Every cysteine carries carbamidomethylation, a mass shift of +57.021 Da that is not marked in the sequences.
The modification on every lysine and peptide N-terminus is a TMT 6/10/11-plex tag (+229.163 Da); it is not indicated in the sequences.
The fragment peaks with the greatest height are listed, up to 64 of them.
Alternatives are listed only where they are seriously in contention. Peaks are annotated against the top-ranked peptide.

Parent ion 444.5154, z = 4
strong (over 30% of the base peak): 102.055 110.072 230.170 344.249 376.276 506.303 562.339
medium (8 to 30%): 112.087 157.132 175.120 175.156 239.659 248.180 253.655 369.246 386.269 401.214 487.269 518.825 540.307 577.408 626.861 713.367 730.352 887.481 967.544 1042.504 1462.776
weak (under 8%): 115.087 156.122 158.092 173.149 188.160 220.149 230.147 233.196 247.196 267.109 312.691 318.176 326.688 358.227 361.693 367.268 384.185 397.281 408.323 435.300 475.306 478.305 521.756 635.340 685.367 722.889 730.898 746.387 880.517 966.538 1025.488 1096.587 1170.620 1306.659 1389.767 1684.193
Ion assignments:
y1 +K: 376.28
y2 2+ +K: 367.27
y4 2+ +SE: 475.31
y5 2+ +S: 518.83
y6 2+ +S: 562.34
y7 2+ +E: 626.86
y8 +H: 1389.77
b1 +R: 386.27
b3 2+ +HE: 326.69
b7: 1042.50
b7 2+: 521.76
b2-NH3: 506.30
b2-NH3 2+: 253.66
b3-NH3: 635.34
b3-NH3 2+: 318.18
b4-NH3 2+: 361.69
b7-NH3: 1025.49
immonium E: 102.06
immonium H: 110.07
immonium R-NH3: 112.09
whole tag: 230.17
Peptide call: RHESSSEKK 0.99
PTMs: only the fixed ones
Molecular formula: C67[13C]12H134N19[15N]3O23
Calculated monoisotopic mass: 1774.0306 Da
Explained intensity: 50%
Bonds covered: 7 of 8
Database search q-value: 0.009
Measured neutral mass: 1774.032 Da
Order taken from the database: S6-E7

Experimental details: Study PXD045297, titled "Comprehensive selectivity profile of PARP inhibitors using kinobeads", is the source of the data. The sample was taken from Homo sapiens. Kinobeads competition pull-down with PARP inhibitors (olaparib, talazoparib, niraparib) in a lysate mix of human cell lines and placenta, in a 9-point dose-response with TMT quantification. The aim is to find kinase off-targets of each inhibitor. Experimental condition: material: lysate mix of HEK293, K-562, HepG2 cells and placenta; method: kinobeads pull-down, TMT labelled. Digestion was done with trypsin.